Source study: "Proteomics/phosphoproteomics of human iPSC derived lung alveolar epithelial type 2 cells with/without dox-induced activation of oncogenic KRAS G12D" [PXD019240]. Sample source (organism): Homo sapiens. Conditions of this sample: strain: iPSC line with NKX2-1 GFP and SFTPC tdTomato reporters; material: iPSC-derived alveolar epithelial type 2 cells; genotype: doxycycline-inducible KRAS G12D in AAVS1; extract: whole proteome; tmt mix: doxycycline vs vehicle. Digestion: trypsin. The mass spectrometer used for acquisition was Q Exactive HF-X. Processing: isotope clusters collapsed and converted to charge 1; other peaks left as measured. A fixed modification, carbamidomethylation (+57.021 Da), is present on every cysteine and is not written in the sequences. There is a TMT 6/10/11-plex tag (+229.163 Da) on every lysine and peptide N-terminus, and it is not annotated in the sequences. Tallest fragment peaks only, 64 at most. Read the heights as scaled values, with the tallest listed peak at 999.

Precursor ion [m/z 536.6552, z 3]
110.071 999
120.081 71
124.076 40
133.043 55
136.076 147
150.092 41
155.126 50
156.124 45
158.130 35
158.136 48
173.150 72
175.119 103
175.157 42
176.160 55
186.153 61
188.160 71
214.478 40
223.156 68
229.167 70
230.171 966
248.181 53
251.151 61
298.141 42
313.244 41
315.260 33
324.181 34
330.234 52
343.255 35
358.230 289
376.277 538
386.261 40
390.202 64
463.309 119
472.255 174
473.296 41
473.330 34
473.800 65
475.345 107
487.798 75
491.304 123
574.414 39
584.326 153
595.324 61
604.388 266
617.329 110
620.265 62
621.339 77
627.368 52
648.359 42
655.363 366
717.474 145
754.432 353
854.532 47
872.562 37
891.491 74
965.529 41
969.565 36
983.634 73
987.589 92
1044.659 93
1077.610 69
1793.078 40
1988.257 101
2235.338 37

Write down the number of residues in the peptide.
10 residues in total.

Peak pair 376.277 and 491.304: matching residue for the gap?
Spacing 115.027 -> aspartate (D), residue mass 115.027.

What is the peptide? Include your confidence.
QPEAVHLLDK (firm, 99%)

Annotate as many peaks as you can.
{"376.28": "y1", "491.30": "y2", "604.39": "y3", "717.47": "y4", "854.53": "y5", "358.23": "b1", "584.33": "b3", "655.36": "b4", "754.43": "b5", "891.49": "b6", "473.30": "y2-H2O", "330.23": "a1", "627.37": "a4", "223.16": "internal HL-CO", "251.15": "internal HL", "298.14": "internal PEA", "110.07": "immonium H", "230.17": "intact tag"}